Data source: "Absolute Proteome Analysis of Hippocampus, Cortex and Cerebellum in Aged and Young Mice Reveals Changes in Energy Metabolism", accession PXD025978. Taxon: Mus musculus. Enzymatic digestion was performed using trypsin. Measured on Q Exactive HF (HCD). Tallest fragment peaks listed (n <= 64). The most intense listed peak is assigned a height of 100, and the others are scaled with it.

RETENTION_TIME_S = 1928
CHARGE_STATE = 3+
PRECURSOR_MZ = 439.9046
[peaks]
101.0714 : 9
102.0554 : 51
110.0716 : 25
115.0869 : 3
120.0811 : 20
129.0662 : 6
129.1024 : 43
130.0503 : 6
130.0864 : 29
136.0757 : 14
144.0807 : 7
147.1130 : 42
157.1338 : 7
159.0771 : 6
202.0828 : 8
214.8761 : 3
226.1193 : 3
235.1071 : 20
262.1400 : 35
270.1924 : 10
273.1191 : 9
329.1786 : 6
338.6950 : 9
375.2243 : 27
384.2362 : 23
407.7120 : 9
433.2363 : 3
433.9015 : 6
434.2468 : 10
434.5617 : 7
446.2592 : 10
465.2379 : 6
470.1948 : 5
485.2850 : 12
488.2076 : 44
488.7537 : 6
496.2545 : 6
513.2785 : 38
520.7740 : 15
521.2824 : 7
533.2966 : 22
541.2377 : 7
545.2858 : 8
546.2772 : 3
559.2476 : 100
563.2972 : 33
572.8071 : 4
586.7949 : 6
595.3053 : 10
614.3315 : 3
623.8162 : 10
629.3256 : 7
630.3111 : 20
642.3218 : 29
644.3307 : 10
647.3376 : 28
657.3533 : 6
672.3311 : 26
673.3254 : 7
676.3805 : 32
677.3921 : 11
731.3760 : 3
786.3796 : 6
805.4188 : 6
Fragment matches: 102.0554: imm(E) | 129.1024: y1-H2O | 130.0864: y1-NH3 | 147.1130: y1 | 270.1924: b2 | 338.6950: y5^2 | 384.2362: b3 | 433.9015: prec-H2O^3 | 485.2850: a4 | 496.2545: b4-NH3 | 513.2785: b4 | 520.7740: b8^2 | 545.2858: y4-H2O | 546.2772: y4-NH3 | 563.2972: y4 | 642.3218: b5 | 676.3805: y5 | 805.4188: y6
ID: RLNEELERMK
ID confidence: 0.99
Modified residues: none
Formula: C54H96N18O18S
Calculated monoisotopic mass: 1316.6871 Da
Error: +3.7 ppm
Explained intensity: 39%
From protein: Serine/threonine-protein kinase MRCK beta (Cdc42bpb, Q7TT50)
Species: Mus musculus
Neutral mass: 1316.692 Da
Apparently also in the isolation window: ERSDALNSAIDK/3 at m/z 440.22, with 262.1400: y2 | 375.2243: y3 | 446.2592: y4 | 488.2076: b4 | 533.2966: y5 | 559.2476: b5 | 647.3376: y6 | 672.3311: b6 | 786.3796: b7